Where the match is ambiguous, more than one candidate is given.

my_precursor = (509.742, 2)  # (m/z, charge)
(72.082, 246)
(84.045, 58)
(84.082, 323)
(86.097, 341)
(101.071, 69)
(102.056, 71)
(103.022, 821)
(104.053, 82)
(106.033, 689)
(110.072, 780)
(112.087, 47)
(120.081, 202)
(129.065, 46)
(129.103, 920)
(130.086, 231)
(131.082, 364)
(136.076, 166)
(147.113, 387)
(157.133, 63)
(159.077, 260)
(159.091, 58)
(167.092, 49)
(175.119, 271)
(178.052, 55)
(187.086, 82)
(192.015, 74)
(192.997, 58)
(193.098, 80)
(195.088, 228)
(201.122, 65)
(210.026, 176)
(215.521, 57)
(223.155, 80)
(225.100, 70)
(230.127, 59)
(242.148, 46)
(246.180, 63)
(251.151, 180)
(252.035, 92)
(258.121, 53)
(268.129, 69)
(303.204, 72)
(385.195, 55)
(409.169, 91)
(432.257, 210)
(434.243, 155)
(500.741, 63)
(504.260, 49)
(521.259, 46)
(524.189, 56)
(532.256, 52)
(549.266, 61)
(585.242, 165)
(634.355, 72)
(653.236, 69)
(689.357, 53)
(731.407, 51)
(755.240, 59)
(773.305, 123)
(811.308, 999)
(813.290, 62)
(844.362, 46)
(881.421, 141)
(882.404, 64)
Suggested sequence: HGFQDMGVK
Estimated probability: 0.99
PTMs: none; Calculated monoisotopic mass: 1017.4702 Da; Matched intensity: 40%; From protein: CBS domain-containing protein (Esi_0060_0117, D8LQV3); Residues: 479-487; Organism: Ectocarpus siliculosus; Order not shown by the fragments: F3-Q4
Annotation: 72.082 = imm(V), 84.045 = imm(Q-NH3), 84.082 = imm(K-NH3), 101.071 = imm(Q), 104.053 = imm(M), 110.072 = imm(H), 120.081 = imm(F), 129.103 = y_1-H2O+, 130.086 = y_1-NH3+, 147.113 = y_1+, 167.092 = a_2+, 195.088 = b_2+, 246.180 = y_2+, 303.204 = y_3+, 434.243 = y_4+, 500.741 = parent-H2O++, 549.266 = y_5+, 585.242 = b_5+, 773.305 = b_7+, 881.421 = y_8+

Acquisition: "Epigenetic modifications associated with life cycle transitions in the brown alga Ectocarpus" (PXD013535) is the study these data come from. The sample was sourced from Ectocarpus siliculosus. Sample conditions: strain: Ec32; material: histones from isolated nuclei; extract: acid-extracted histones, SDS-PAGE gel band, protease digest. The protease here was trypsin. The peptide ions were fragmented by HCD; the mass spectrometer was Q Exactive HF-X.